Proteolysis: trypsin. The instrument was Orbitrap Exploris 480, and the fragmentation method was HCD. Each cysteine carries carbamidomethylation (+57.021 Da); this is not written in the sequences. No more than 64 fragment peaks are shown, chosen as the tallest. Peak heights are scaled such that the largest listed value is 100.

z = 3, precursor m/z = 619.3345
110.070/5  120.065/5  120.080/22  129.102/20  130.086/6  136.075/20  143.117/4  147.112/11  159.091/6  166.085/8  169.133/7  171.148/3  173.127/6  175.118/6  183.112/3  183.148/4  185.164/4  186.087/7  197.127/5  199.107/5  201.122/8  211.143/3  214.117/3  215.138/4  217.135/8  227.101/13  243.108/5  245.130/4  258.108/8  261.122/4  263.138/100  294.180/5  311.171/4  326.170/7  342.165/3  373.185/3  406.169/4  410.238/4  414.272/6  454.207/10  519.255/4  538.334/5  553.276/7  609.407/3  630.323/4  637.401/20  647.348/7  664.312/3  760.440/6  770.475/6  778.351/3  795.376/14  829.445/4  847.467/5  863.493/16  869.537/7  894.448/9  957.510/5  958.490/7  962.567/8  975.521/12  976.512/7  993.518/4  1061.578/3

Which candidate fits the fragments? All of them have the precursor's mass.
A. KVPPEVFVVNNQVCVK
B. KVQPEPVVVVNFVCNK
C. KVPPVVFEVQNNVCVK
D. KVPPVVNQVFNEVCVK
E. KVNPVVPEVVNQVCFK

E
Match counts for b and y ions: 1 for A, 2 for B, 1 for C, 1 for D and 11 for E.

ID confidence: fairly confident
Assigned peaks:
| m/z | ion |
|---|---|
| 120.08 | imm. F |
| 129.10 | y1-18 |
| 637.40 | b6 |
| 863.49 | b8 |
| 795.38 | y6 |
| 147.11 | y1 |
| 454.21 | y3 |
| 894.45 | y7 |
| 962.57 | b9 |
| 326.17 | internal VPE |
| 553.28 | y4 |
| 130.09 | y1-17 |
| 538.33 | b5 |
| 294.18 | y2 |
| 311.17 | internal VNP |
| 993.52 | y8 |
| 410.24 | internal VNPV |
| 609.41 | a6 |
| 211.14 | b2-17 |
| 778.35 | y6-17 |
| 664.31 | y5-17 |